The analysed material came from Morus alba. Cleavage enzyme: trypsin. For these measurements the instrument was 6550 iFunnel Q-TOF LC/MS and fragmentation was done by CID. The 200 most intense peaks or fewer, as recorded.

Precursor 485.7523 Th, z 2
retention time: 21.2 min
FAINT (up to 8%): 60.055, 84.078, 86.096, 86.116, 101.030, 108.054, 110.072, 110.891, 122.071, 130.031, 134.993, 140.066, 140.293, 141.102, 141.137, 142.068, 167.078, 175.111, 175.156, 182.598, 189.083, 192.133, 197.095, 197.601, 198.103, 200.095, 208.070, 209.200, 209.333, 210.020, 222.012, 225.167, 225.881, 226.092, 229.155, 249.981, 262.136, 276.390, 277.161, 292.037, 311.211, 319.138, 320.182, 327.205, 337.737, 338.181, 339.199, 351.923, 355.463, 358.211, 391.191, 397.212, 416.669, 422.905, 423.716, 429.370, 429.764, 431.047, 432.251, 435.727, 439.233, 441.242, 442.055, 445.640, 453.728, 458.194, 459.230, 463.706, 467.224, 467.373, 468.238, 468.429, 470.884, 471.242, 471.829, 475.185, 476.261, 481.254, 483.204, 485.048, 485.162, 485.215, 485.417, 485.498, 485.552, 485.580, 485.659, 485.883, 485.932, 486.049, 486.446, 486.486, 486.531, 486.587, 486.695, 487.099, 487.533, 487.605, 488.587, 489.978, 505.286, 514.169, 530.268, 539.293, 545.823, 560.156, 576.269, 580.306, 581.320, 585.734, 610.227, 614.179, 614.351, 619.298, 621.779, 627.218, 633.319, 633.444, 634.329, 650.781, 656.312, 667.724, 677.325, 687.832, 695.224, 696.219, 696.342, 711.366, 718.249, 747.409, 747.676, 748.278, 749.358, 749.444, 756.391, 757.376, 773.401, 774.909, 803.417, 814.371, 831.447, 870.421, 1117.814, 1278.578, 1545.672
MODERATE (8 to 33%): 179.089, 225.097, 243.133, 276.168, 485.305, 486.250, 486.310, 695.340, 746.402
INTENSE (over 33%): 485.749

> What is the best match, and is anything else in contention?
SHLEIDTR
Certainty: fairly high
Alternative assignments: n/a

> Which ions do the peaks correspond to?
mz,ion
86.10,immonium L/I
110.07,immonium H
225.10,b2
276.17,y2
338.18,b3
391.19,y3
467.22,b4
471.24,internal LEID
485.75,precursor++
580.31,b5
633.32,y5
677.33,b6-H2O
695.34,b6
696.34,b6 iso1
746.40,y6
747.41,y6 iso1

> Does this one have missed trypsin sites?
No.

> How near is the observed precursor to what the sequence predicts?
The expected m/z is 485.7513, making the error +2.1 ppm.